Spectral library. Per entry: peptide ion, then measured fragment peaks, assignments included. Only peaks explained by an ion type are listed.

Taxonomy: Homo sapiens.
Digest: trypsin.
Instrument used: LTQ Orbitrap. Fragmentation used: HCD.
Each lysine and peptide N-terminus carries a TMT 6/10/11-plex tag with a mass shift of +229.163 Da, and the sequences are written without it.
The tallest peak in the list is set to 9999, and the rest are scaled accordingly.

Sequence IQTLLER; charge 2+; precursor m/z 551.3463
798.529: 1280 b5
759.436: 1658 y6
685.445: 3319 b4
667.432: 500 b4-H2O
657.449: 734 a4
572.360: 3689 b3
554.352: 571 b3-H2O
544.368: 663 a3
530.327: 511 y4
471.313: 2141 b2
400.218: 494 y3-NH3
343.255: 1829 b1
315.260: 1408 a1
304.161: 511 y2
287.134: 552 y2-NH3
230.171: 9999 whole tag
230.113: 540 internal QT
215.140: 592 internal TL
175.119: 7356 y1
158.093: 1427 y1-NH3
112.087: 852 imm R-NH3
Probability: 0.99

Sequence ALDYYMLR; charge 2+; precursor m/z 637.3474
986.486: 678 b6
855.444: 2459 b5
827.452: 797 a5
745.371: 3374 y5
692.381: 3347 b4
529.319: 3777 b3
301.208: 1539 b1
273.213: 1044 a1
271.177: 1160 y2-NH3
230.170: 9999 whole tag
175.119: 4501 y1
158.092: 1011 y1-NH3
136.076: 4657 imm Y
Probability: 0.99

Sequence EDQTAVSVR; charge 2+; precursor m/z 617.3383
960.484: 1469 b7
942.474: 1331 b7-H2O
875.458: 1865 y8
873.451: 1749 b6
774.383: 5135 b5
760.431: 4184 y7
746.387: 1059 a5
703.346: 2956 b4
685.334: 1220 b4-H2O
632.373: 761 y6
608.329: 787 precursor-H2O++
602.298: 1831 b3
474.240: 3784 b2
361.219: 729 y3
359.213: 1418 b1
344.192: 967 y3-NH3
331.218: 993 a1
257.161: 894 y2-NH3
230.170: 5579 whole tag
187.108: 1205 internal VS
175.119: 9999 y1
159.113: 1642 internal VS-CO
158.092: 2477 y1-NH3
112.087: 1132 imm R-NH3
Probability: 0.99